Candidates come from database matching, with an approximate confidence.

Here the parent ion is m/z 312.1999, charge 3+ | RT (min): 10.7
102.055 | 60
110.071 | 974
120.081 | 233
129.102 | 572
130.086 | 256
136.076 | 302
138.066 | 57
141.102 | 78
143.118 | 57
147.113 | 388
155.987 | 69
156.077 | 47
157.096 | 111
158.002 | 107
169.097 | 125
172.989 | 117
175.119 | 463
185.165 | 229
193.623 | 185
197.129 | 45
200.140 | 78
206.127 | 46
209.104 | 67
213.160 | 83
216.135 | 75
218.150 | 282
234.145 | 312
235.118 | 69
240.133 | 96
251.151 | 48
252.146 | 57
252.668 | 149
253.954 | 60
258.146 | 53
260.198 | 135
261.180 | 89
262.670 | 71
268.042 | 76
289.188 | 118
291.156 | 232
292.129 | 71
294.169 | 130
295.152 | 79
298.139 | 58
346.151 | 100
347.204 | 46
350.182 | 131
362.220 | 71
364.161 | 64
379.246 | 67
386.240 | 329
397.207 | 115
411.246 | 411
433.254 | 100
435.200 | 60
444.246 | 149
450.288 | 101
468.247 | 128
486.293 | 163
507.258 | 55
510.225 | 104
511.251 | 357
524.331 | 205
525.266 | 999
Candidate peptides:
1. KLHAVPAAK (firm)
Modified residues: none
Chemical formula: C43H75N13O10
Theoretical neutral mass: 933.5760 Da
Precursor error: +2.0 ppm
Explained intensity: 33%
Bond coverage: 6 of 8
Organism: Homo sapiens
Order taken from the database: K1-L2, A4-V5
Interpreted peaks:
102.055 | 60 none
110.071 | 974 immonium H
120.081 | 233 none
129.102 | 572 y1-H2O
130.086 | 256 y1-NH3
136.076 | 302 none
138.066 | 57 none
141.102 | 78 none
143.118 | 57 none
147.113 | 388 y1
155.987 | 69 none
156.077 | 47 none
157.096 | 111 none
158.002 | 107 none
169.097 | 125 none
172.989 | 117 none
175.119 | 463 none
185.165 | 229 none
193.623 | 185 y4++
197.129 | 45 none
200.140 | 78 y2-H2O
206.127 | 46 none
209.104 | 67 none
213.160 | 83 none
216.135 | 75 none
218.150 | 282 y2
234.145 | 312 none
235.118 | 69 none
240.133 | 96 int. PAA
251.151 | 48 none
252.146 | 57 none
252.668 | 149 none
253.954 | 60 none
258.146 | 53 none
260.198 | 135 none
261.180 | 89 none
262.670 | 71 none
268.042 | 76 none
289.188 | 118 y3
291.156 | 232 none
292.129 | 71 none
294.169 | 130 none
295.152 | 79 none
298.139 | 58 none
346.151 | 100 none
347.204 | 46 y7++
350.182 | 131 none
362.220 | 71 b3-NH3
364.161 | 64 none
379.246 | 67 b3
386.240 | 329 y4
397.207 | 115 none
411.246 | 411 none
433.254 | 100 b4-NH3
435.200 | 60 none
444.246 | 149 none
450.288 | 101 none
468.247 | 128 none
486.293 | 163 none
507.258 | 55 none
510.225 | 104 none
511.251 | 357 none
524.331 | 205 none
525.266 | 999 none

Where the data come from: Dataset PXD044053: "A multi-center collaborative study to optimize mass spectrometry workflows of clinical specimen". The biological material was derived from Homo sapiens. Cleavage enzyme: trypsin. Peptide fragmentation: HCD.